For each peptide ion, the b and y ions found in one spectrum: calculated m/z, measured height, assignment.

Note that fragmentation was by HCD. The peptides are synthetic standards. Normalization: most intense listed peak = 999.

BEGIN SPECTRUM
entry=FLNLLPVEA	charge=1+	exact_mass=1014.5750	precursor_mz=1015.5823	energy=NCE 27
m/z (Th)	Relative intensity	label
219.098	70	y2
261.160	60	b2
318.166	20	y3
375.203	500	b3
415.219	999	y4
488.287	829	b4
528.303	130	y5
601.371	330	b5
698.424	20	b6
797.492	20	b7
926.535	20	b8
END SPECTRUM

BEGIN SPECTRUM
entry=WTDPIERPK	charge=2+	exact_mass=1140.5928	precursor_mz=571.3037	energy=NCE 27
m/z (Th)	Relative intensity	label
244.166	50	y2
288.134	270	b2
370.227	280	y6^2+
400.267	80	y3
403.161	230	b3
427.740	270	y7^2+
478.264	100	y8^2+
529.309	80	y4
613.298	10	b5
642.393	50	y5
739.446	999	y6
742.341	20	b6
854.473	639	y7
898.442	30	b7
955.521	220	y8
END SPECTRUM

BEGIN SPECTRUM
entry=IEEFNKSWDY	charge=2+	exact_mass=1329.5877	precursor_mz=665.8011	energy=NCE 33
m/z (Th)	Relative intensity	label
182.081	559	y1
243.134	999	b2
297.108	340	y2
372.177	220	b3
483.187	20	y3
519.245	120	b4
633.288	40	b5
698.314	260	y5
812.357	250	y6
848.415	140	b7
959.426	240	y7
1034.494	30	b8
1088.468	300	y8
1149.521	90	b9
1217.511	100	y9
END SPECTRUM